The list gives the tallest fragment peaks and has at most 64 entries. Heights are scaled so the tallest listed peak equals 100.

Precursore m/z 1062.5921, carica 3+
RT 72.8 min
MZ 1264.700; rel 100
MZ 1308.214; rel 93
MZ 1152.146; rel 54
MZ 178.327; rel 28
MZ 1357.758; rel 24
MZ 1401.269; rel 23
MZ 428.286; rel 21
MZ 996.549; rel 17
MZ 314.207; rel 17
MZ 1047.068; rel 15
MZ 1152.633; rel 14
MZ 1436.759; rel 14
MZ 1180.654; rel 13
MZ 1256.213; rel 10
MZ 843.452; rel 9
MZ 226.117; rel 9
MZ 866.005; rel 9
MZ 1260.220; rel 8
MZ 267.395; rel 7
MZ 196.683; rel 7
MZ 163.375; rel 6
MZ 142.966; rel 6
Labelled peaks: 428.286 y4, 1180.654 y12, 996.549 y19^2, 1047.068 y20^2, 1152.146 y22^2, 1264.700 y24^2, 1308.214 y25^2, 1357.758 y26^2, 1401.269 y27^2, 314.207 b3, 1436.759 b14-H2O, 226.117 int PQ
Suggested sequence: SLLASVSPQPITPYRPVAQPTAIANGQPALK (probable)
PTMs: none; Formula: C144H237N39O42; Monoisotopic mass: 3184.7608 Da; Cleavages seen: 10 of 30; Precursor neutral mass: 3184.754 Da; Peptide ends: one end was not made by the enzyme; Order not fixed by the main ion series: S1-L3, P8-Q9, P10-I11, P13-Q19, P20-Q27, P28-K31

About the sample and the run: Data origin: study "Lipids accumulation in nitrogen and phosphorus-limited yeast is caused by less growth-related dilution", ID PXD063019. Species in the dataset: Yarrowia lipolytica and Rhodotorula toruloides. The sample: strain: IFO0880; material: cells; method: label-free data-dependent acquisition, Orbitrap Fusion Lumos. Proteolysis: trypsin. Fragmented using HCD.